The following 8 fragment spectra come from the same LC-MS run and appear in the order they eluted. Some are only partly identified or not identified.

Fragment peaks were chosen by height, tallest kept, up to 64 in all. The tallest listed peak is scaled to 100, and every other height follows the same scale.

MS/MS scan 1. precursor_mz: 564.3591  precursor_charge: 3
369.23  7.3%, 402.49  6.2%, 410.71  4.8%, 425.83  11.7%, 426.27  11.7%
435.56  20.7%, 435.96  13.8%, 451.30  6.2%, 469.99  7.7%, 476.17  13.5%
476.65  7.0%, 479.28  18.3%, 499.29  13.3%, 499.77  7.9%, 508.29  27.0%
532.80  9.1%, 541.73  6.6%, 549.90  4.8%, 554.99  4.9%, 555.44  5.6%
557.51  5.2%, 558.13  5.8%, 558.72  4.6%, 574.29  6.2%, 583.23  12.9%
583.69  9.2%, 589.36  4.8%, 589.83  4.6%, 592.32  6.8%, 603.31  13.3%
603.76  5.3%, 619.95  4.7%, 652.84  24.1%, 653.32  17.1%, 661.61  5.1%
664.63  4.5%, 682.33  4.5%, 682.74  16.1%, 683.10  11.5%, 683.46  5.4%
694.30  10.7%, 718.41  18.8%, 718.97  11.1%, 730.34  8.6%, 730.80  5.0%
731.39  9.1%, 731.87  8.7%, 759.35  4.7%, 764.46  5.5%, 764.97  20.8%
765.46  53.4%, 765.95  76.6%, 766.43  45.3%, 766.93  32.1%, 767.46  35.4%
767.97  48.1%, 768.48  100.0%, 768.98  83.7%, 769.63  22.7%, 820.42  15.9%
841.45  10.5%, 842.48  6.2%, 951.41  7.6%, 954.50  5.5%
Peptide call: [TMTpro]-K[TMTpro]IFEGGK[TMTpro]
Confidence: 0.80
Runners-up: [TMTpro]-K[TMTpro]LFEGGK[TMTpro], 0.10
Peak annotations under the best match: 425.83 b2^2; 451.30 y1; 499.29 b3^2; 508.29 y2; 694.30 y4; 841.45 y5; 842.48 y5+i; 954.50 y6

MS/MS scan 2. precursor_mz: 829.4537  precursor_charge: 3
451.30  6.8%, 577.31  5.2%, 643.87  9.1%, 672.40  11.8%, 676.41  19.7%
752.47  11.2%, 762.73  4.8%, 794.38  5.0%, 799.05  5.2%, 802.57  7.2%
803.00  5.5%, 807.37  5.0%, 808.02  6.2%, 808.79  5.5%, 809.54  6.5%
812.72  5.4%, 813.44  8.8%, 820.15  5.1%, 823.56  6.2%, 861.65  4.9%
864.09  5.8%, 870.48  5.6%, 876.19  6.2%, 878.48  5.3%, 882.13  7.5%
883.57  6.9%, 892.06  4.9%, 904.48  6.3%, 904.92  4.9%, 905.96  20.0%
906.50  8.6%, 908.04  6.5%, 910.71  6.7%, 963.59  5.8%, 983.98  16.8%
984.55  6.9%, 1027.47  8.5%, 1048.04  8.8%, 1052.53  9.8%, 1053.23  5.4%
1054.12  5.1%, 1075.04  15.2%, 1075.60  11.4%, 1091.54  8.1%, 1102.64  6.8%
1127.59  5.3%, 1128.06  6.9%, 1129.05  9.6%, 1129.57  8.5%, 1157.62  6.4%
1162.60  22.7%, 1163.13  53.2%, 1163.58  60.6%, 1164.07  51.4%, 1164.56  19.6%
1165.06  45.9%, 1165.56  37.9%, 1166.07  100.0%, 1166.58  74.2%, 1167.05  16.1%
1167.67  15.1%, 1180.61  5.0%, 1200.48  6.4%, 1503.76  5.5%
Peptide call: [TMTpro]-SQGVFC[Carbamidomethyl]C[Carbamidomethyl]GPSPLTAIRK[TMTpro]
Confidence: 0.90
PTMs: a TMTpro tag on the N-terminus, carbamidomethylation on C6, carbamidomethylation on C7 and a TMTpro tag on K17
Formula: C96[13C]14H182N26[15N]4O30S2
Bonds covered: 9 of 16
Peak annotations: 451.30 y1; 577.31 b3; 643.87 y9^2; 672.40 y10^2; 676.41 b4; 752.47 y11^2; 905.96 y13^2; 983.98 y15^2; 1048.04 y16^2; 1102.64 y7; 1200.48 b8; 1503.76 y11

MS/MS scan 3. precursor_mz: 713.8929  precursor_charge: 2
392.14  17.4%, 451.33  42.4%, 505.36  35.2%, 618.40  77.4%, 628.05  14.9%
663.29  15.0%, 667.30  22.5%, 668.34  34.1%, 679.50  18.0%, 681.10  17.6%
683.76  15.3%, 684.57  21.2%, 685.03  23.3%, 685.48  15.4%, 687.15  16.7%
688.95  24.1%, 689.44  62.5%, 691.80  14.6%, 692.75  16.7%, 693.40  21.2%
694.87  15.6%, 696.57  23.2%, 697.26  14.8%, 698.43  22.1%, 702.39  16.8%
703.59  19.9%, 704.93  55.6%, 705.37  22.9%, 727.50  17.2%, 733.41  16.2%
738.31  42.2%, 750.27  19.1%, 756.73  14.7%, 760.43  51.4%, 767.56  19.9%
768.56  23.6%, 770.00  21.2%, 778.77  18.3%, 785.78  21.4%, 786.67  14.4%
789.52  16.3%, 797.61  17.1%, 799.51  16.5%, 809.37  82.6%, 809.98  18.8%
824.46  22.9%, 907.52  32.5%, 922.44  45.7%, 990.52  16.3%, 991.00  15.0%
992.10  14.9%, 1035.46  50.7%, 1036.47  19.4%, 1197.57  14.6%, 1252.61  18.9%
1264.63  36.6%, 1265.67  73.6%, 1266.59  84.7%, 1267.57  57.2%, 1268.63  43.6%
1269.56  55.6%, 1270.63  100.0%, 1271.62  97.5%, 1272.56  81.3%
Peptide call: [TMTpro]-SLIAAFC[Carbamidomethyl]GQR
Confidence: 0.99
PTMs: a TMTpro tag on the N-terminus and carbamidomethylation on C7
Formula: C56[13C]7H104N16[15N]2O17S
Bonds covered: 7 of 9
Peak annotations: 392.14 b1; 505.36 b2; 618.40 b3; 667.30 y5; 689.44 b4; 704.93 prec-H2O^2; 738.31 y6; 760.43 b5; 809.37 y7; 907.52 b6; 922.44 y8; 1035.46 y9; 1036.47 y9+i; 1252.61 b9

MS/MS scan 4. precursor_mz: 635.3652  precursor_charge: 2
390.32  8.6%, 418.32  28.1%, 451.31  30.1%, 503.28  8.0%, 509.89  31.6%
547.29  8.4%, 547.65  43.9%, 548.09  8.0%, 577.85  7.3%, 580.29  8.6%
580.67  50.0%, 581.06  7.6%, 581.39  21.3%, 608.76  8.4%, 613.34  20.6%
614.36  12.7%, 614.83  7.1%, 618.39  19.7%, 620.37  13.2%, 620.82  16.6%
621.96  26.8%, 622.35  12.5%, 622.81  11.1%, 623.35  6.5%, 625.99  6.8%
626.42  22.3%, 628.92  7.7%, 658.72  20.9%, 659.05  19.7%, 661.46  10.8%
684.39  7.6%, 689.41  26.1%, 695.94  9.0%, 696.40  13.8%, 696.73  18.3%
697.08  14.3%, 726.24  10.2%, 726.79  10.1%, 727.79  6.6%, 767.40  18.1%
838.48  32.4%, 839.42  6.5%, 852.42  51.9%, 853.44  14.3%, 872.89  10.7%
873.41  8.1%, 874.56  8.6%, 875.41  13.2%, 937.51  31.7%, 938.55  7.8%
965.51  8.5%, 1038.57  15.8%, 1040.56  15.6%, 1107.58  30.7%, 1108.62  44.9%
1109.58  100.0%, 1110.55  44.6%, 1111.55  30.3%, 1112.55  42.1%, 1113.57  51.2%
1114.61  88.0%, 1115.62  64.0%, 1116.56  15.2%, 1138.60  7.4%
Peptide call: [TMTpro]-LYWAVTGR
Confidence: 0.90
PTMs: a TMTpro tag on the N-terminus
Formula: C54[13C]7H93N13[15N]2O14
Bonds covered: 6 of 7
Peak annotations: 390.32 a1; 418.32 b1; 503.28 y5; 581.39 b2; 626.42 prec-H2O^2; 689.41 y6; 767.40 b3; 838.48 b4; 839.42 b4+i; 852.42 y7; 853.44 y7+i; 937.51 b5; 938.55 b5+i; 1038.57 b6

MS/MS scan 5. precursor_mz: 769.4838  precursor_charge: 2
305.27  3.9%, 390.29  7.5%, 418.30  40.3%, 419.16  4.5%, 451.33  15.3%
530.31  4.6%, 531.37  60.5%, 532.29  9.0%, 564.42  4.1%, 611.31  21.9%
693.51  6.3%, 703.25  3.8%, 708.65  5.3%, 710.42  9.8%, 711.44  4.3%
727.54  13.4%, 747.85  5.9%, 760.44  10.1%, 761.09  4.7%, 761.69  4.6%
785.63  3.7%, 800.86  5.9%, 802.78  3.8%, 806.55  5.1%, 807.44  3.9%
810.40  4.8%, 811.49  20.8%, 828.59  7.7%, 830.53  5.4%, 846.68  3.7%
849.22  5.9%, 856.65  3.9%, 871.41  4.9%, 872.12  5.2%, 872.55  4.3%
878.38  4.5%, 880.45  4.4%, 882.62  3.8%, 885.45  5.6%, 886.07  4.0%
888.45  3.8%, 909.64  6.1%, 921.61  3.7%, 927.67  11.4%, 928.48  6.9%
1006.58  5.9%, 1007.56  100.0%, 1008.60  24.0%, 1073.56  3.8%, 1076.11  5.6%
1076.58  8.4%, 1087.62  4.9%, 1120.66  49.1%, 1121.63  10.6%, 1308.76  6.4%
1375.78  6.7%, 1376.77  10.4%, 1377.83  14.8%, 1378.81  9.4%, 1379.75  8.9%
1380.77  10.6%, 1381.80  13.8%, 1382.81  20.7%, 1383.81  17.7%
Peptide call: [TMTpro]-ILPVTVC[Carbamidomethyl]K[TMTpro]
Confidence: 0.99
PTMs: a TMTpro tag on the N-terminus, carbamidomethylation on C7 and a TMTpro tag on K8
Formula: C58[13C]14H126N12[15N]4O17S
Bonds covered: 6 of 7
Peak annotations: 390.29 a1; 418.30 b1; 419.16 b1+i; 451.33 y1; 531.37 b2; 532.29 b2+i; 611.31 y2; 710.42 y3; 711.44 y3+i; 727.54 b4; 760.44 prec-H2O^2; 811.49 y4; 828.59 b5; 909.64 b6-H2O; 927.67 b6; 928.48 b6+i; 1007.56 y6; 1008.60 y6+i; 1087.62 b7; 1120.66 y7; 1121.63 y7+i

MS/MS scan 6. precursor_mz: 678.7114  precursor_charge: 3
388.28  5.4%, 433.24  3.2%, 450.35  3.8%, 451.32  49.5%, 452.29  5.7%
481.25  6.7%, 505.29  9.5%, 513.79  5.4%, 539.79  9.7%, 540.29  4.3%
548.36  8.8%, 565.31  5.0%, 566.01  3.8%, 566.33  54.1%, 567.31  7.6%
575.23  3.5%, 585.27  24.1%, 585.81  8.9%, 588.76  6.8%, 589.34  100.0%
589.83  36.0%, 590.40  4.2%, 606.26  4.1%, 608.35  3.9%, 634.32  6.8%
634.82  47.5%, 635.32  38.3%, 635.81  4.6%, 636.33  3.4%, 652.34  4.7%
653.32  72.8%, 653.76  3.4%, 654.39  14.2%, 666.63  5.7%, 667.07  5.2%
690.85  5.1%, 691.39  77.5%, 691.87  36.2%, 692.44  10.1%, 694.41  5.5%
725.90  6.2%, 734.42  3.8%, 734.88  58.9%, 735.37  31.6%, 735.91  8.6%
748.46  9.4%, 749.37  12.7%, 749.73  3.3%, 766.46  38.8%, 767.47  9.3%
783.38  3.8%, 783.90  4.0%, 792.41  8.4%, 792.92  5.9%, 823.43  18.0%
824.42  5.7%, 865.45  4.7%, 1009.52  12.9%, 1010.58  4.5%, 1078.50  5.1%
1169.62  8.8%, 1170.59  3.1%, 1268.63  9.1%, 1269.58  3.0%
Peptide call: [TMTpro]-YILEWC[Carbamidomethyl]VLSDK[TMTpro]
Confidence: 0.99
PTMs: a TMTpro tag on the N-terminus, carbamidomethylation on C6 and a TMTpro tag on K11
Formula: C82[13C]14H150N16[15N]4O25S
Bonds covered: 8 of 10
Peak annotations: 451.32 y1; 452.29 y1+i; 505.29 b5^2; 548.36 y2-H2O; 566.33 y2; 567.31 y2+i; 585.27 b6^2; 606.26 y7^2; 634.82 b7^2; 653.32 y3; 691.39 b8^2; 694.41 b3; 725.90 b9-H2O^2; 734.88 b9^2; 748.46 y4-H2O; 749.37 y4-NH3; 766.46 y4; 767.47 y4+i; 792.41 b10^2; 823.43 b4; 824.42 b4+i; 865.45 y5; 1009.52 b5; 1010.58 b5+i; 1169.62 b6; 1170.59 b6+i; 1268.63 b7; 1269.58 b7+i

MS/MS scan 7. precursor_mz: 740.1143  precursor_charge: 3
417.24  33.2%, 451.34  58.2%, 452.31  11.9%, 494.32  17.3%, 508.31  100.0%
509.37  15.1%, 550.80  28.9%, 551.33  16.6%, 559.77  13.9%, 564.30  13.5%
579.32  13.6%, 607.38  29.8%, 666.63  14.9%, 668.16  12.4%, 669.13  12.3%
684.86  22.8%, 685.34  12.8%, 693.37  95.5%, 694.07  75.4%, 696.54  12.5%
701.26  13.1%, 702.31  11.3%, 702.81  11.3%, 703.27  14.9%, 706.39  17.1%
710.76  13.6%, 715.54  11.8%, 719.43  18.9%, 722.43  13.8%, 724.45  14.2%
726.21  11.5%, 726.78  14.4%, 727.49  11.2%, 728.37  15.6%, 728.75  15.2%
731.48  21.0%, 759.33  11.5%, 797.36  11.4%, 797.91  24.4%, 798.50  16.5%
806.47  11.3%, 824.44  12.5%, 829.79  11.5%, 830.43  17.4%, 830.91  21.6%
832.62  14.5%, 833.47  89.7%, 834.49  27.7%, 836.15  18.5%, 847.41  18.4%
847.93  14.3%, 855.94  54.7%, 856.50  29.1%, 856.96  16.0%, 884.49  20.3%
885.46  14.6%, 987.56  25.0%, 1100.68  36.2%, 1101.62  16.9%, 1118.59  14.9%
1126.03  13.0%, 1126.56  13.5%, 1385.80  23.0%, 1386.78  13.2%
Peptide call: [TMTpro]-ITLELLIGNNPEVGK[TMTpro]
Confidence: 0.90
PTMs: a TMTpro tag on the N-terminus and a TMTpro tag on K15
Formula: C88[13C]14H174N20[15N]4O29
Bonds covered: 7 of 14
Peak annotations: 417.24 y5^2; 451.34 y1; 452.31 y1+i; 508.31 y2; 509.37 y2+i; 550.80 b7^2 or y8-H2O^2; 559.77 y8^2; 579.32 b8^2; 607.38 y3; 693.37 b10^2; 719.43 y4-NH3; 806.47 b12^2; 833.47 y5; 834.49 y5+i; 855.94 b13^2; 884.49 b14^2; 987.56 b6; 1100.68 b7; 1101.62 b7+i; 1118.59 y8; 1385.80 b10; 1386.78 b10+i

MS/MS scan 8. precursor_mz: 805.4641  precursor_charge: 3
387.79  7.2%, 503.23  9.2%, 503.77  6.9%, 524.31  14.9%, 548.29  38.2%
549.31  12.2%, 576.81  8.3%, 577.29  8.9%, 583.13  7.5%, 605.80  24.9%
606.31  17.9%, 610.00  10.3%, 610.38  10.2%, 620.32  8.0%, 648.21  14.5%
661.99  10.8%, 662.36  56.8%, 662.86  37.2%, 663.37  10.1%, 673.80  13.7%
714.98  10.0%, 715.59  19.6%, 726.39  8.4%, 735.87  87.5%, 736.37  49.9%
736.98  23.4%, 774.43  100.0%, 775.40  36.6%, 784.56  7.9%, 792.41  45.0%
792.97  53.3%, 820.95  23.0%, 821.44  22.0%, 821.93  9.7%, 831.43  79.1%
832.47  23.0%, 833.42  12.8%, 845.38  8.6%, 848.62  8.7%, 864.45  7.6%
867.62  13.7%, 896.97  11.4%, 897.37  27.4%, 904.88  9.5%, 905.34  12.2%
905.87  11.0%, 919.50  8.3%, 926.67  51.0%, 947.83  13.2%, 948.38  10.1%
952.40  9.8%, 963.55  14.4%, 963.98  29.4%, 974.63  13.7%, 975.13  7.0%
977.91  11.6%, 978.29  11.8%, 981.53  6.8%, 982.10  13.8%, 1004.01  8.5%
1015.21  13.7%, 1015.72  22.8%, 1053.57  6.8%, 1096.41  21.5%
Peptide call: [TMTpro]-STGGILDVYIFLGPEPK[TMTpro]
Confidence: 0.90
PTMs: a TMTpro tag on the N-terminus and a TMTpro tag on K17
Formula: C101[13C]14H182N20[15N]4O31
Bonds covered: 9 of 16
Peak annotations: 387.79 y4^2; 524.31 b8^2; 548.29 y2; 549.31 y2+i; 605.80 b9^2; 662.36 b10^2; 735.87 b11^2; 774.43 y4; 775.40 y4+i; 792.41 b12^2; 820.95 b13^2; 831.43 y5; 832.47 y5+i; 904.88 y13^2; 948.38 b7

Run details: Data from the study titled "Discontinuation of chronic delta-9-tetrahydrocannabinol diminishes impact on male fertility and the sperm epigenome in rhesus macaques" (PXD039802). Sample species: Macaca mulatta. Seminal fluid proteins digested on S-Trap micro with trypsin, labelled with TMTpro 18-plex in two plexes with pooled references; 2D reversed-phase fractionation (20 fractions), 140-min LC, Orbitrap Fusion SPS-MS3. Digestion enzyme: trypsin. MS used: Orbitrap Fusion. Low-resolution MS/MS; allow 0.5 m/z on fragment masses.